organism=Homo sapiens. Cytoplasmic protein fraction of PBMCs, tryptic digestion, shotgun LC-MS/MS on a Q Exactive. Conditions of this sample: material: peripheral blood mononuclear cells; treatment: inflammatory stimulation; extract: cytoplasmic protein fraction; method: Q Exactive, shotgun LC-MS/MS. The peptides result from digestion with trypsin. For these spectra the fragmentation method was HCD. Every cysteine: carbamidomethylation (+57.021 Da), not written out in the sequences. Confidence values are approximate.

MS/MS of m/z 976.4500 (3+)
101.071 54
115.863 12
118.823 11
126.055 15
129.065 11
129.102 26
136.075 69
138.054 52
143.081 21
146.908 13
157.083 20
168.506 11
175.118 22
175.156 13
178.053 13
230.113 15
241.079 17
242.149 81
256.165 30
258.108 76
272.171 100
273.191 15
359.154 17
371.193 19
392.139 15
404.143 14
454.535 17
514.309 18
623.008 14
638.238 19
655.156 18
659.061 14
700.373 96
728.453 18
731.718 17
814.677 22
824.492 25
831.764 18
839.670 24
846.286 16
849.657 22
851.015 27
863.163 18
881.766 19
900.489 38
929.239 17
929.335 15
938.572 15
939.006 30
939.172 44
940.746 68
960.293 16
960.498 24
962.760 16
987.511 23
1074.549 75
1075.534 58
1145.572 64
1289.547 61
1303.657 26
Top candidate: AAIQEYSTQENGTDDSAASSSLGENKPR with an M+1 precursor, probability 0.85 / none of these, probability 0.15
Monoisotopic mass: 2925.3224 Da | Share of listed intensity explained: 35% | Species: Homo sapiens
Assignments:
101.071  imm(Q)
136.075  imm(Y)
143.081  b2+
175.118  y1+
230.113  SAA internal
256.165  b3+
272.171  y2+
359.154  TQE internal
371.193  IQE internal
514.309  y4+
700.373  y6+
900.489  y8+
987.511  y9+
1074.549  y10+
1303.657  y13+